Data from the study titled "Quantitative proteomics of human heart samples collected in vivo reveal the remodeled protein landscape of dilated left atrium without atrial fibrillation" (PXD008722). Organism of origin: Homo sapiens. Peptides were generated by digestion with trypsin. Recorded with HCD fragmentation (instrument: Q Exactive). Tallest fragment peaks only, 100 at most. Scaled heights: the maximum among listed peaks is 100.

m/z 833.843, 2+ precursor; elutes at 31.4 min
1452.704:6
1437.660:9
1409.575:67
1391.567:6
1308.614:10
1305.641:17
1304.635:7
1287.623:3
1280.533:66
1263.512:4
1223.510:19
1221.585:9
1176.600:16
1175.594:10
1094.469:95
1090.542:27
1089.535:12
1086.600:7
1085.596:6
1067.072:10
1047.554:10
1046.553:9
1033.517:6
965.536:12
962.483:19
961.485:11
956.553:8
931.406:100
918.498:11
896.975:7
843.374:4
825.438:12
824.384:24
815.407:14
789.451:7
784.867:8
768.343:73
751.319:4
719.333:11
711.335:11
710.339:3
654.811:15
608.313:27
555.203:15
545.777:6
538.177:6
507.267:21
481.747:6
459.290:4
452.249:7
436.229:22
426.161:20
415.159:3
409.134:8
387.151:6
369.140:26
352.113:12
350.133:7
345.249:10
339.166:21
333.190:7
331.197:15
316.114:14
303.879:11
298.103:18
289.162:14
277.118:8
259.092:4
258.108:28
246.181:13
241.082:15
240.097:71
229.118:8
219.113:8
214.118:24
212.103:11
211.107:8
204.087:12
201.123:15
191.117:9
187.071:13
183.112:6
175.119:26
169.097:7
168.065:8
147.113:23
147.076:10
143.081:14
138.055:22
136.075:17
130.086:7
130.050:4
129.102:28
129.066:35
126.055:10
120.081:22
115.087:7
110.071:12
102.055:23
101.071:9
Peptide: EQEGEYYC(cam)TAFNR, probability 99%
Modified residues: carbamidomethylation on C8
Formula: C71H99N19O26S
Theoretical neutral mass: 1665.6729 Da
Backbone bonds with an ion: 11 of 12
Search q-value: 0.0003
Protein match: Platelet endothelial cell adhesion molecule (PECAM1, P16284)
Location: 565-577
Neutral mass: 1665.671 Da
Residues whose order the peaks leave open: E1-Q2
Matched peaks:
imm Q	101.071
a1	102.055
imm F	120.081
imm Y	136.075
y1	175.119
EG internal	187.071
AF-CO internal	191.117
AF internal	219.113
b2-H2O	240.097
b2-NH3	241.082
b2	258.108
y2	289.162
EGE-H2O internal	298.103
EGE internal	316.114
GEY internal	350.133
b3-H2O	369.140
b3	387.151
b4-H2O	426.161
y3	436.229
y4	507.267
b5-H2O	555.203
y5	608.313
y6-NH3	751.319
y6	768.343
y7	931.406
y8	1094.469
y9	1223.510
y10-NH3	1263.512
y10	1280.533
y11-H2O	1391.567
y11	1409.575